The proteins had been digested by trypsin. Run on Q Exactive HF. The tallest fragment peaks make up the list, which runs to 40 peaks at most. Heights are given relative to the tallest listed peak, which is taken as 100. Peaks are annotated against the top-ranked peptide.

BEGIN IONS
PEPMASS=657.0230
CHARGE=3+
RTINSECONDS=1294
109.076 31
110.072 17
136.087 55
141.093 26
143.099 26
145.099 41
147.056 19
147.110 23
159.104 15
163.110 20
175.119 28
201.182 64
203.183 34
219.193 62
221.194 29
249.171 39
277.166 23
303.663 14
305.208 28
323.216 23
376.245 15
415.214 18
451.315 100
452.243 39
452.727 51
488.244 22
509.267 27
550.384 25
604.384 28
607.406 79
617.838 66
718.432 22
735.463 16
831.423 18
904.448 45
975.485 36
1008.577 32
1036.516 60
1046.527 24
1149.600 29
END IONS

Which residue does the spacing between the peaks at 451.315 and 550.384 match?
The difference is 99.069, which corresponds to valine (V), residue mass 99.068.

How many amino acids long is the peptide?
15 amino acid residues.

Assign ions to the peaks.
| m/z | ion |
|---|---|
| 451.315 | y1 |
| 550.384 | y2 |
| 607.406 | y3 |
| 735.463 | y4 |
| 452.243 | b1 |
| 509.267 | b2 |
| 904.448 | b7 |
| 975.485 | b8 |
| 1046.527 | b9 |
| 718.432 | y4-NH3 |

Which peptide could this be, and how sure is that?
[iTRAQ8plex]-M[Oxidation]GPPSGGAASTQGVK[iTRAQ8plex]
Certainty: 99%
Close rivals: none found